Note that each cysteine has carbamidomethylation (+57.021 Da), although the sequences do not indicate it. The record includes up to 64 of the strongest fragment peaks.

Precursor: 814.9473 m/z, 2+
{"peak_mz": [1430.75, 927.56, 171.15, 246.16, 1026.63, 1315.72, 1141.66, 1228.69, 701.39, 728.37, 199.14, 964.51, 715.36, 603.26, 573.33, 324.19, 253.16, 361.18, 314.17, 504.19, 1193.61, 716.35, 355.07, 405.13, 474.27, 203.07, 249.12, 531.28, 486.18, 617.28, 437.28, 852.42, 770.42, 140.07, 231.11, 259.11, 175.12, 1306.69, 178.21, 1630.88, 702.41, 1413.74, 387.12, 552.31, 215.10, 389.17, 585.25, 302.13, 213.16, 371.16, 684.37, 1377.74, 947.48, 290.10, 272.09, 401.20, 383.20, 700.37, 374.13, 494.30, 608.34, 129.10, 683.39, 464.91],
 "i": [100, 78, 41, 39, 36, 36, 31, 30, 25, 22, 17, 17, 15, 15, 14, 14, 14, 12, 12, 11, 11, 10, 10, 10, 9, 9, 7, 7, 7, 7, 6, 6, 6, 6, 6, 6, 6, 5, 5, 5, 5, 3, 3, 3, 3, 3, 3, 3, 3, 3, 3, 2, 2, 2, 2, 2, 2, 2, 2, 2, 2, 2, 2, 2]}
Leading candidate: VVDSSDVLLQVLDAR
Chance of being right: 99%
Close rivals: -
Molecular formula: C70H121N19O25 | Monoisotopic mass: 1627.8781 Da | Precursor mass error: +1.2 ppm | Bonds covered: 12 of 14 | Protein's organism: Trichoplusia ni | Observed mass: 1627.880 Da
Matched peaks:
  171.15 a2
  175.12 y1
  199.14 b2
  203.07 internal DS
  213.16 internal VL
  215.10 internal VD
  246.16 y2
  272.09 internal DSS-H2O
  290.10 internal DSS
  302.13 internal VDS
  314.17 b3
  361.18 y3
  383.20 b4-H2O
  389.17 internal VDSS
  401.20 b4
  405.13 internal DSSD
  474.27 y4
  573.33 y5
  585.25 b6-H2O
  603.26 b6
  684.37 y6-NH3
  701.39 y6
  927.56 y8
  1026.63 y9
  1141.66 y10
  1228.69 y11
  1315.72 y12
  1430.75 y13

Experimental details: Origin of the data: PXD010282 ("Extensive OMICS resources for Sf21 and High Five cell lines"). The study covers Spodoptera frugiperda and Trichoplusia ni. Recorded for this sample: strain: High Five; material: cells; extract: tryptic peptides, high pH reversed-phase prefractionated; method: MaxQuant Andromeda peak list, HCD FTMS. For digestion, trypsin was used. Multiply charged fragments may be listed at their singly charged m/z, since the data were charge-deconvoluted.